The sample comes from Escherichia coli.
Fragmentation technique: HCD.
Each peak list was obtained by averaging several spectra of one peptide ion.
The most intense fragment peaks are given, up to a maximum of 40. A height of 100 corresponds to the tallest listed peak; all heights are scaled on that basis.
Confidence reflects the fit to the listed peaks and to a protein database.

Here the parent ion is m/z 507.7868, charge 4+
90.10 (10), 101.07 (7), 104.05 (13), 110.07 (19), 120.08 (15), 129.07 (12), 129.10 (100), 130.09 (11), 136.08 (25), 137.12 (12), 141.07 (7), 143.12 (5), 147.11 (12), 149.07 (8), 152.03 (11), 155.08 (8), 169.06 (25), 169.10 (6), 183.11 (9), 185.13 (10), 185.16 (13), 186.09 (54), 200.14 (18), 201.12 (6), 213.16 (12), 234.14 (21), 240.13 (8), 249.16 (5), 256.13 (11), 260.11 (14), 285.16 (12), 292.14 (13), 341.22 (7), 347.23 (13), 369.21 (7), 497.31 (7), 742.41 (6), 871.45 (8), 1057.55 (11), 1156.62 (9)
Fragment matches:
y1	147.11
y2	234.14
y3	347.23
y1-18	129.10
y1-17	130.09
Imm-H	110.07
Imm-F	120.08
Imm-Y	136.08
Top hit: TIK(+8.01)PHTKFESEVYILSK - about even, 60%